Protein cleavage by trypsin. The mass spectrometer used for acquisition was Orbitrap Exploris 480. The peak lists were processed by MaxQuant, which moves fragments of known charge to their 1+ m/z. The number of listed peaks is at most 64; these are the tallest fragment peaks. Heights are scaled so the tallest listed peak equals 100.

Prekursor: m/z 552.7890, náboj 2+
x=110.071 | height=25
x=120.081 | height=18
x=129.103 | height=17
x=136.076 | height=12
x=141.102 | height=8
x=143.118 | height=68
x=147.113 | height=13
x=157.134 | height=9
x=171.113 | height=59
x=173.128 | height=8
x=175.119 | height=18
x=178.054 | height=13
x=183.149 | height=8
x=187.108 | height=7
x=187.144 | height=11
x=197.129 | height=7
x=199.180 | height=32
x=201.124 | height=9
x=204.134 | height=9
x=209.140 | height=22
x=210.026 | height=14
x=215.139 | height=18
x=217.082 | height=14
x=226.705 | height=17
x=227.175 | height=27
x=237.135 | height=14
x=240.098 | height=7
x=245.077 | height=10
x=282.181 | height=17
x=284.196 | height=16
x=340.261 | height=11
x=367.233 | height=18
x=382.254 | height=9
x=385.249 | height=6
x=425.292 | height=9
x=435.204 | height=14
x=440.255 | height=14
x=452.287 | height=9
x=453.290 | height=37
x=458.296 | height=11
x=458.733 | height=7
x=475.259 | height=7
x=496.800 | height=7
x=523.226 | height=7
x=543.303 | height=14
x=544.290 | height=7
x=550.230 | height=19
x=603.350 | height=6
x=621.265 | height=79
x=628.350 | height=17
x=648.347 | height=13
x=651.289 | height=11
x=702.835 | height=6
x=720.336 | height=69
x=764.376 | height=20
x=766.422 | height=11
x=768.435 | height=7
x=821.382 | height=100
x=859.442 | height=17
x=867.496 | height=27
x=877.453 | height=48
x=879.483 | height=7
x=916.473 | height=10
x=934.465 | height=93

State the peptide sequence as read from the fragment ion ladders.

Since the precursor at m/z 552.7890 has charge 2+, its neutral mass is 1103.563 Da.

y series | from C-terminus | start H2O + H+ (19.018):
y1 175.119: +156.101 = R
y3 435.204: +260.085 = possibly E + M (order not shown)
y4 550.230: +115.026 = D
y5 621.265: +71.035 = A
y6 720.336: +99.071 = V
y7 821.382: +101.046 = T
y8 934.465: +113.083 = L/I
The gap from the last y ion to the whole peptide (MH+) is 170.11, which corresponds to possibly A + V, or G + L/I (order not shown)

From the N-terminus, the b series, with one proton (1.007) as its origin:
b2 171.113: +170.106 = possibly A + V, or G + L/I (order not shown)
b3 284.196: +113.083 = L/I
b4 385.249: +101.053 = T

Partial sequence: {170.106}LTVAD{260.085}R. Read L as L or I.

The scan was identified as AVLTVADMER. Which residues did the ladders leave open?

AV accounts for the 170.106 gap (calc. 170.106).
ME accounts for the 260.085 gap (calc. 260.083).
The whole peptide comes to 1103.564 Da, against 1103.563 measured.

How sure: 99%
Fragment annotation:
ion	m/z
y(1)	175.119
y(3)	435.204
y(4)	550.230
y(5)	621.265
y(6)	720.336
y(7)	821.382
y(8)	934.465
b(2)	171.113
b(3)	284.196
b(4)	385.249
y(8)-H2O^2+	458.733
b(4)-H2O	367.233
a(2)	143.118
internal TV-CO	173.128
internal LT-CO	187.144
internal LT-H2O	197.129
internal TV	201.124
internal LT	215.139